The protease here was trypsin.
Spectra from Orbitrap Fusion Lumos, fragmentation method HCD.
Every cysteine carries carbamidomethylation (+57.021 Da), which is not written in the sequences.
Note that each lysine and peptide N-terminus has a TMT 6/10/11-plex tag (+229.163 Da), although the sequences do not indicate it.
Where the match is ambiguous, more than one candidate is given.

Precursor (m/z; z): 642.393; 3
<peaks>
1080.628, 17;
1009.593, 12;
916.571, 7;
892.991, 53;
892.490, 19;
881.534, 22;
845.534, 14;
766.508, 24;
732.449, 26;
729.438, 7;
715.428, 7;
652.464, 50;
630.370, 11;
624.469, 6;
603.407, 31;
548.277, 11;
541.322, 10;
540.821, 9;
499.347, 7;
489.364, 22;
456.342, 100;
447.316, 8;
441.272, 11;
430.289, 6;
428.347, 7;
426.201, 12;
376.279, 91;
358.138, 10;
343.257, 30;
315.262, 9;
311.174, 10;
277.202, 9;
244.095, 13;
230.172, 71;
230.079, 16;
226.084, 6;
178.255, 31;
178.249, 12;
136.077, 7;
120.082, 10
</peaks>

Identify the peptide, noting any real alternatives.
  LLPVNDQAIENIK	99%

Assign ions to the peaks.
ND internal 230.079, tag ion 230.172, DQ internal 244.095, PVN internal 311.174, a(1) 315.262, b(1) 343.257, NDQ internal 358.138, y(1) 376.279, PVND internal 426.201, a(2) 428.347, b(2) 456.342, y(2) 489.364, y(3) 603.407, a(4) 624.469, b(4) 652.464, y(4)-NH3 715.428, y(4) 732.449, b(5) 766.508, y(5) 845.534, b(6) 881.534, y(6) 916.571, b(7) 1009.593, b(8) 1080.628

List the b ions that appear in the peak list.
b1, b2, b4, b5, b6, b7 and b8.

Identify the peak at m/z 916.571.
m/z 916.571 is y(6): the last 6 residues (AIENIK), charge 1+.

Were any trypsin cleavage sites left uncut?
There are none.

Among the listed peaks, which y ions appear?
y1, y2, y3, y4, y5 and y6.